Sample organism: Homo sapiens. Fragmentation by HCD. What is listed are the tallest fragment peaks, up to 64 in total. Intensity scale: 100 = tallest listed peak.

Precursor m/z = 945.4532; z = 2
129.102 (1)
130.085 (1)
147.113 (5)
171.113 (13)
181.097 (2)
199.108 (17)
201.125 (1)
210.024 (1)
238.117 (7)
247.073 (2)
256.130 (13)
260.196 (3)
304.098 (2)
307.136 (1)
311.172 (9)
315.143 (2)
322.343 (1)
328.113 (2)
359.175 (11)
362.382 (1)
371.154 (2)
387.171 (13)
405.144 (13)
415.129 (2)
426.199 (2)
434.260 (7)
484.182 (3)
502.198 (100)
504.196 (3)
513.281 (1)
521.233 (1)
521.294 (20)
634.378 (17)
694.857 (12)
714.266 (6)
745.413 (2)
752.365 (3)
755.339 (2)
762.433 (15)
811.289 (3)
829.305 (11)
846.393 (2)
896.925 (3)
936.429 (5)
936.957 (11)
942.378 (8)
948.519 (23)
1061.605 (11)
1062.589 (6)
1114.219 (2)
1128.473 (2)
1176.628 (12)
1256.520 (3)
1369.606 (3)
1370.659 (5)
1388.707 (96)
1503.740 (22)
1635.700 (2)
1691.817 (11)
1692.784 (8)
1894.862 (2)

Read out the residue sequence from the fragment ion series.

The neutral mass calculated from the precursor m/z 945.4532 and charge 2+ is 1888.892 Da.

For the y series, read from the C-terminus and start from water plus a proton (19.018):
y1 147.113: +128.095 = K
y2 260.196: +113.083 = L/I
y4 434.260: +174.064 = tentatively S + S
y5 521.294: +87.034 = S
y6 634.378: +113.084 = L/I
y7 762.433: +128.055 = Q
y8 948.519: +186.086 = W
y9 1061.605: +113.086 = L/I
y10 1176.628: +115.023 = D
y12 1388.707: +212.079 = possibly D + P (order not shown)
y13 1503.740: +115.033 = D
y15 1691.817: +188.077 = possibly G + M, or S + T (order not shown)
Spacing between the final y ion and MH+: 198.08 = possibly P + T (order not shown)

b ions read from the N-terminal end; the starting point is a proton (1.007):
b2 199.108: +198.101 = possibly P + T (order not shown)
b3 256.130: +57.022 = G
b4 387.171: +131.041 = M
b5 502.198: +115.027 = D
b7 714.266: +212.068 = possibly D + P (order not shown)
b8 829.305: +115.039 = D
b9 942.378: +113.073 = L/I
b10 1128.473: +186.095 = W
b11 1256.520: +128.047 = Q
b12 1369.606: +113.086 = L/I

Reading, N- to C-terminus: (198.101 Da)GMD(212.068 Da)DLWQLS(174.064 Da)LK (unresolved stretches are given as masses). Mass does not tell L from I, so L stands for either.

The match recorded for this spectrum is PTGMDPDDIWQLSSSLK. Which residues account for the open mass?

198.101 Da is PT, whose residues add up to 198.100.
212.068 Da is PD, whose residues add up to 212.080.
174.064 Da is SS, whose residues add up to 174.064.
Peptide mass: 1888.888 Da (calculated).

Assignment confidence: near certain, 99%
Peak labels:
129.102  y1-H2O+
130.085  y1-NH3+
147.113  y1+
171.113  a2+
181.097  b2-H2O+
199.108  b2+
201.125  LS internal
238.117  b3-H2O+
247.073  MD internal
256.130  b3+
260.196  y2+
304.098  GMD internal
315.143  WQ internal
328.113  DPD internal
359.175  a4+
387.171  b4+
405.144  TGMD internal
434.260  y4+
484.182  b5-H2O+
502.198  b5+
521.294  y5+
634.378  y6+
694.857  y12++
714.266  b7+
745.413  y7-NH3+
752.365  y13++
755.339  PDDIWQ internal
762.433  y7+
811.289  b8-H2O+
829.305  b8+
846.393  y15++
896.925  y16++
936.429  parent-H2O++
942.378  b9+
948.519  y8+
1061.605  y9+
1128.473  b10+
1176.628  y10+
1256.520  b11+
1369.606  b12+
1388.707  y12+
1503.740  y13+
1691.817  y15+